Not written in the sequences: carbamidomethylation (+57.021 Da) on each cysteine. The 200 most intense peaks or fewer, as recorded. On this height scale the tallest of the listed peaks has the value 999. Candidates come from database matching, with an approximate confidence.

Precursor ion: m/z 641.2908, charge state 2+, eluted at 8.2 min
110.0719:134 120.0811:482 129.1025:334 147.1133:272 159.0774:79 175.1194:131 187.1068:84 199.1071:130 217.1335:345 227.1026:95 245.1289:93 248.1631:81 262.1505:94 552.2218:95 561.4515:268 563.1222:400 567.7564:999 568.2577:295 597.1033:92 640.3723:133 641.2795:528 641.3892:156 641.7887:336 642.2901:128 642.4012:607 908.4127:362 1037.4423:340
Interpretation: FPESCRPCTK (prob. 0.99)
Theoretical neutral mass: 1280.5642 Da; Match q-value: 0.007; Order not fixed by the main ion series: S4-C8
Annotation: immonium F 120.08, y1-H2O 129.10, y1 147.11, PE-CO internal 199.11, a2 217.13, PE internal 227.10, b2 245.13, y2 248.16, y9++ 567.76, y9++ M+1 568.26, y7 908.41, y8 1037.44

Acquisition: The sample was sourced from Mus musculus. Recorded for this sample: strain: GAN-KP gastric cancer cells; material: extracellular vesicles from conditioned medium. Proteolytic enzyme: trypsin. Run on Q Exactive.